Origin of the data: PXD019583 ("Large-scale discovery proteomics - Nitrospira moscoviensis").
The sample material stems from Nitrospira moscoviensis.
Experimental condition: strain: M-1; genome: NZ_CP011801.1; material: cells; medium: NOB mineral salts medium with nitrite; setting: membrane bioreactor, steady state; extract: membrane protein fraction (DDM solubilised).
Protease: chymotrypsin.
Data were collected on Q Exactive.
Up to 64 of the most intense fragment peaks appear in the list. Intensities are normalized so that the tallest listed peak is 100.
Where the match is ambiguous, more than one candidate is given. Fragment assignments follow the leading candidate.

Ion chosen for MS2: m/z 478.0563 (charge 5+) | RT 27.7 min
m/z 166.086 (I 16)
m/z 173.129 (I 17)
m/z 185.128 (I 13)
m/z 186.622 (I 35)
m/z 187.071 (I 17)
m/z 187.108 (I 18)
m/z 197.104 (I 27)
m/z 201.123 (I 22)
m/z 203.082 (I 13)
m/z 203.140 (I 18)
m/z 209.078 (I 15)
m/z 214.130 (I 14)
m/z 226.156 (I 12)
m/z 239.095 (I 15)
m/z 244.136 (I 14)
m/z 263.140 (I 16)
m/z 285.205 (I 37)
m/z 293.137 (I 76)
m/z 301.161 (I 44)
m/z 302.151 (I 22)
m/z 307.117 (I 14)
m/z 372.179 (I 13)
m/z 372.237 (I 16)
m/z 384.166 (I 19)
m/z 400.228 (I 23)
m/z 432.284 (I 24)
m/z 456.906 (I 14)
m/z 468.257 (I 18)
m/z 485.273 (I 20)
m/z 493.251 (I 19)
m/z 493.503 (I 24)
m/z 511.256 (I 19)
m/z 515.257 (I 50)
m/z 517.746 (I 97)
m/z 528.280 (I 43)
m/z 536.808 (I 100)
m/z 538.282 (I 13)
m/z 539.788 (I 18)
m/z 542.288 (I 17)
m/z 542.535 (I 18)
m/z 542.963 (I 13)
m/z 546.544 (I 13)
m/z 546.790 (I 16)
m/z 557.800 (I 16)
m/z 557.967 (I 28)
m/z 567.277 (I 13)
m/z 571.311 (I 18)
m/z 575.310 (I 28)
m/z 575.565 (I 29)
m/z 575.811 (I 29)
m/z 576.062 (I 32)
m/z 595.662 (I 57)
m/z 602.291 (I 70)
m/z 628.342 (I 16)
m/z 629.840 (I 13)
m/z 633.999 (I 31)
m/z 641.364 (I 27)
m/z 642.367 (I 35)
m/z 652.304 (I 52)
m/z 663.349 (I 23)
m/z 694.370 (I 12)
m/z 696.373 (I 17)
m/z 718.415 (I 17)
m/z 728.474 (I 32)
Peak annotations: y2 = 203.140, y11^2 = 629.840, y14^3 = 557.967, y15^3 = 595.662, y16^3 = 633.999, b3 = 301.161, b4 = 400.228, b5^2 = 244.136, b6 = 602.291, y2-18 = 185.128, b6-17^2 = 293.137, a4 = 372.237
Candidates, best first:
  SGRVSDLERQLADRDRDLTAL: 90%
PTMs: none | Calculated mass: 2385.2360 Da | Matched intensity: 24% | Bonds covered: 7 of 20 | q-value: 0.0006 | From protein: Putative Outer membrane protein, OmpA/MotB family (NITMOv2_0198, A0A0K2G6R5) | Protein positions: 79-99 | Species: Nitrospira moscoviensis | Precursor neutral mass: 2385.245 Da | Order taken from the database: S1-R3, E8-Q10, L11-T19, A20-L21